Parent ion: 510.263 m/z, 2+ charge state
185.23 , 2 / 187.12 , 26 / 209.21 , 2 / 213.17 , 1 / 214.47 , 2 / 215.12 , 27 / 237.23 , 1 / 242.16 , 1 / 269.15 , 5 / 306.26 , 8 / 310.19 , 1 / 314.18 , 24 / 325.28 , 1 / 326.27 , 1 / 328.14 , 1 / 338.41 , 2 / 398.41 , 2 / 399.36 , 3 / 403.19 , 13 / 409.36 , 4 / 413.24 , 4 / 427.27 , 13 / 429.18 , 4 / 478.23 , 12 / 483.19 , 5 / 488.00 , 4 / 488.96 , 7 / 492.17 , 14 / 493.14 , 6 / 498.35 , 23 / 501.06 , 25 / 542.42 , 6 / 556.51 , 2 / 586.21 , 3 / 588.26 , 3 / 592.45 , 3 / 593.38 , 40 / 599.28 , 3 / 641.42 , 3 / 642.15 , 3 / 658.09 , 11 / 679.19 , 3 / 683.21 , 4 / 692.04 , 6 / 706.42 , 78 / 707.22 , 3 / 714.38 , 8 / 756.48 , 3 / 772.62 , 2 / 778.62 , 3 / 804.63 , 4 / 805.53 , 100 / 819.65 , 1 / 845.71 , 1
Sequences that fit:
* TLVIDGDMR (confidence 80%)
* TLIVDGDMR (confidence 15%)
The evidence is split between these peptides.
Neutral mass: 1018.511 Da
Fragment ions (best match): 805.53 (y7) | 706.42 (y6) | 593.38 (y5) | 215.12 (b2) | 187.12 (a2) | 314.18 (b3) | 427.27 (b4) | 403.19 (y3-H2O or y7++) | 478.23 (y4) | 714.38 (b7) | 306.26 (y2) | 542.42 (b5) | 409.36 (b4-H2O) | 707.22 (y6 iso1) | 399.36 (a4) | 599.28 (b6)

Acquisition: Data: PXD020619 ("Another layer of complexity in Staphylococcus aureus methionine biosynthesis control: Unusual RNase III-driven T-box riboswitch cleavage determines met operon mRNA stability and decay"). Source organism: Staphylococcus aureus subsp. aureus str. Newman. Conditions of this sample: strain: Newman; material: cells; medium: chemically defined medium without methionine; treatment: methionine addition after methionine deprivation; dose: 10 mM methionine. The peptides result from digestion with trypsin. Fragment m/z values are accurate only to about 0.5.